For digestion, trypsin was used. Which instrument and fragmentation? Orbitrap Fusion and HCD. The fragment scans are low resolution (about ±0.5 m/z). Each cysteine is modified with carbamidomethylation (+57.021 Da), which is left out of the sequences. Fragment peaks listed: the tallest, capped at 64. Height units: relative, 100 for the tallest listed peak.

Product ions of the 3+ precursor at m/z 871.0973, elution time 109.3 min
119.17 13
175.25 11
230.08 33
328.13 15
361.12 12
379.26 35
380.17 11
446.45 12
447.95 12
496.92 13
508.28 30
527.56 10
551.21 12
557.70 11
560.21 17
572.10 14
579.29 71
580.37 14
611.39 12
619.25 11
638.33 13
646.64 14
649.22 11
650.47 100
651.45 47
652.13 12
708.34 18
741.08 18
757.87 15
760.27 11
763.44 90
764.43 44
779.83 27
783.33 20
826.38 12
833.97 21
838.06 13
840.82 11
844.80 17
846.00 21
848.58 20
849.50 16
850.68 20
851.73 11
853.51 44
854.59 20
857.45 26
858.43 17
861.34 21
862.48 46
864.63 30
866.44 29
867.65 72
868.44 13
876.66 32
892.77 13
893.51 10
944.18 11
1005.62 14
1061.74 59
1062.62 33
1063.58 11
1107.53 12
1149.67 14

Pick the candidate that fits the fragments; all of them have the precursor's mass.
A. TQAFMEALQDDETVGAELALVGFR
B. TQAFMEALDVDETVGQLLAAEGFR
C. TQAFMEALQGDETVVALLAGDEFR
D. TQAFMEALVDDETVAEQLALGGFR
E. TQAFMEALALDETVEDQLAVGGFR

B

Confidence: secure
Peak labels: 175.25 -> y1 | 230.08 -> b2 | 379.26 -> y3 | 380.17 -> y3 iso1 | 508.28 -> y4 | 579.29 -> y5 or b5 | 650.47 -> y6 | 651.45 -> y6 iso1 | 708.34 -> b6 | 763.44 -> y7 | 764.43 -> y7 iso1 | 876.66 -> y8 | 1061.74 -> y10 | 1062.62 -> y10 iso1